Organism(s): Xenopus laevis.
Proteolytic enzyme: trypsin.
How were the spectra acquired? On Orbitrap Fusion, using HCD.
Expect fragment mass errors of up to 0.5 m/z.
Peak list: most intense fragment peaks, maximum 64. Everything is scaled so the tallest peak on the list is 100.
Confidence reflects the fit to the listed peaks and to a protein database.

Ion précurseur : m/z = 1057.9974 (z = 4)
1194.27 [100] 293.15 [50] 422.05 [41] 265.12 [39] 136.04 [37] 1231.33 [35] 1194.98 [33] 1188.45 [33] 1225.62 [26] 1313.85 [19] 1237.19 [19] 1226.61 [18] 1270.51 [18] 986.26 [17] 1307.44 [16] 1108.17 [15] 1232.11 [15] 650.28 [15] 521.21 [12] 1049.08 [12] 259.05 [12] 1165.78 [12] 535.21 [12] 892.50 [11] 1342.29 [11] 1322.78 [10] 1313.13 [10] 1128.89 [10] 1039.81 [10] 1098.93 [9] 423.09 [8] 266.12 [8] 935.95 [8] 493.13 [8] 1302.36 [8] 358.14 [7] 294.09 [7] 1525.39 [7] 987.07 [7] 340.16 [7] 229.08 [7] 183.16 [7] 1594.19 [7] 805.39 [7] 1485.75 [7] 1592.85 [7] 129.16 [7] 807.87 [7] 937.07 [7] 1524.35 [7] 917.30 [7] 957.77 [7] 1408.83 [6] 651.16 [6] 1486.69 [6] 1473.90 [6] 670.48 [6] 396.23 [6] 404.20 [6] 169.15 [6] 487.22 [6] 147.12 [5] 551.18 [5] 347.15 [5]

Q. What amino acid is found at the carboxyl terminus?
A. Lysine (K).

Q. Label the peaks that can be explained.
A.
y1	147.12
y3	347.15
y5	535.21
y8	892.50
y11	1225.62
y13	1485.75
y17²⁺	986.26
y23²⁺	1322.78
y26²⁺	1473.90
y27²⁺	1524.35
y28²⁺	1592.85
y30³⁺	1128.89
y33³⁺	1237.19
y35³⁺	1313.13
b2	293.15
b3	422.05
b4	521.21
b8	917.30
y1-H2O	129.16
y23-H2O²⁺	1313.85
b3-H2O	404.20
a2	265.12
y6 or b5	650.28
y32³⁺ or b31³⁺	1194.27
imm Y	136.04
b3 iso1	423.09
y11 iso1	1226.61
y13 iso1	1486.69

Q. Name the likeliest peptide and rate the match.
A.
1. YEEVEPVAQHTGNMSDIDNETQQQFLGYINKDTSSLK (prob. 0.99)

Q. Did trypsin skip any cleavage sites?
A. 1, after K31.

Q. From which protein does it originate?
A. Tudor domain-containing 6-like (tdrd6, Q90WE3), residues 105 to 141; it is shared, with other genes numbering 3.